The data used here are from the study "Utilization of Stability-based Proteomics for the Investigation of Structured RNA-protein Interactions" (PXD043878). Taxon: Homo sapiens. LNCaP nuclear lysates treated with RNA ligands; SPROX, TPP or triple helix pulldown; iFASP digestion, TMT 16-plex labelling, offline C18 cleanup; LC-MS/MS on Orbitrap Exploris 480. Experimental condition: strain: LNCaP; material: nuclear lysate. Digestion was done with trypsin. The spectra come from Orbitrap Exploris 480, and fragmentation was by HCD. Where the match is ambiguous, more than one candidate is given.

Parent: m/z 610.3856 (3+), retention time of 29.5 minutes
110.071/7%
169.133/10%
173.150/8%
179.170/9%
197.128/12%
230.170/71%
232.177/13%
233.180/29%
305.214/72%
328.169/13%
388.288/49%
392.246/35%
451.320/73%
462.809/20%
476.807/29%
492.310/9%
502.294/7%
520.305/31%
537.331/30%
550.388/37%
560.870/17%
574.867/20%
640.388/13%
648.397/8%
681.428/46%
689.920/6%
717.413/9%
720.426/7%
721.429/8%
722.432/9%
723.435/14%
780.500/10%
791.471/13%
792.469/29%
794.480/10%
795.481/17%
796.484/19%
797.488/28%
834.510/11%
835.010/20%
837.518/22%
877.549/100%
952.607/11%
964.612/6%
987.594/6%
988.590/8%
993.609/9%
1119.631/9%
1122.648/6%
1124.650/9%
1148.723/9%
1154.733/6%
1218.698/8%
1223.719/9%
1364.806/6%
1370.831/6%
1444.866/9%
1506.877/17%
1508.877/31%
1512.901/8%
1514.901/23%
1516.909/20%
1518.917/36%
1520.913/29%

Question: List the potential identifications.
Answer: (tmtpro)-SQK(tmtpro)PVMVK(tmtpro), probability 99%

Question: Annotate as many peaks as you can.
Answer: 305.214 -> tag ion; 328.169 -> int(PVM); 392.246 -> b(1); 451.320 -> y(1); 476.807 -> b(3)(2+); 492.310 -> a(2); 502.294 -> b(2)-18; 520.305 -> b(2); 550.388 -> y(2); 574.867 -> b(5)(2+); 640.388 -> b(6)(2+); 681.428 -> y(3); 689.920 -> b(7)(2+); 780.500 -> y(4); 877.549 -> y(5); 952.607 -> b(3); 1148.723 -> b(5)